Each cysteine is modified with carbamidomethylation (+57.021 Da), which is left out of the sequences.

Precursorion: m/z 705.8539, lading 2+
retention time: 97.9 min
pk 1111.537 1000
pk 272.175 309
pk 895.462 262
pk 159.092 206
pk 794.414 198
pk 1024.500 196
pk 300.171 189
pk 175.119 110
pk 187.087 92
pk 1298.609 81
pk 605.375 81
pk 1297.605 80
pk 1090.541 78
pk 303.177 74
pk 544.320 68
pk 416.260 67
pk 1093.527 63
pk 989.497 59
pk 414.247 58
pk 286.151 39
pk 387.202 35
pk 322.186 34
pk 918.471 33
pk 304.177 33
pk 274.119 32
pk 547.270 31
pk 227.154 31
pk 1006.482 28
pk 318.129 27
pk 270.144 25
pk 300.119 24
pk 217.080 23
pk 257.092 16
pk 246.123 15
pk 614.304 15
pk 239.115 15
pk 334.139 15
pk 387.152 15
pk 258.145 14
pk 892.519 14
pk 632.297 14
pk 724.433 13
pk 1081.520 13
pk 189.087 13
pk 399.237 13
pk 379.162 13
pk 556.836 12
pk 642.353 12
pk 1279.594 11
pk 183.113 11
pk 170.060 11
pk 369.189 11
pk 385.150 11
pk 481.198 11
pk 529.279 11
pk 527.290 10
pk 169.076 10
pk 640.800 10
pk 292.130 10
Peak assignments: immonium W 159.092 | y1 175.119 | internal TS 189.087 | internal SE 217.080 | internal WS-CO 246.123 | a2 272.175 | internal WS 274.119 | y2-NH3 286.151 | internal YQ 292.130 | internal SET-H2O 300.119 | b2 300.171 | y2 303.177 | internal SET 318.129 | b3-H2O 369.189 | internal SYQ 379.162 | b3 387.202 | y3-NH3 399.237 | y3 416.260 | y4-NH3 527.290 | y4 544.320 | y9-H2O++ 547.270 | y10-NH3++ 640.800 | y6 794.414 | y7 895.462 | y8 1024.500 | y9-H2O 1093.527 | y9 1111.537 | y10-H2O 1279.594 | y10 1297.605 | y10 iso1 1298.609
Assignment: IWSETSYQIQR
Posterior probability: 99%
Mods: none | Monoisotopic mass: 1409.6939 Da | Precursor error: -0.5 ppm | Matched intensity: 80% | Cleavages seen: 9 of 10 | Source protein: Phosphoribosylformylglycinamidine synthase (purL, Q9HXN2) | Location: 987-997 | Observed mass: 1409.693 Da

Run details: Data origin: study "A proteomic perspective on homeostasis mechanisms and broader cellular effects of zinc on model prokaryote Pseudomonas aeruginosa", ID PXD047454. The sample derives from Pseudomonas aeruginosa PAO1. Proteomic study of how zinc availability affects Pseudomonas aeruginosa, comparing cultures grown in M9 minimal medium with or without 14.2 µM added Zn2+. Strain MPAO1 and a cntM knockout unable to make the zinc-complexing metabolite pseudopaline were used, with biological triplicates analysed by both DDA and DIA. Sample conditions: material: cells; medium: M9 minimal medium; time: 16 h (mid-log phase). Enzyme: trypsin. Run on Q Exactive.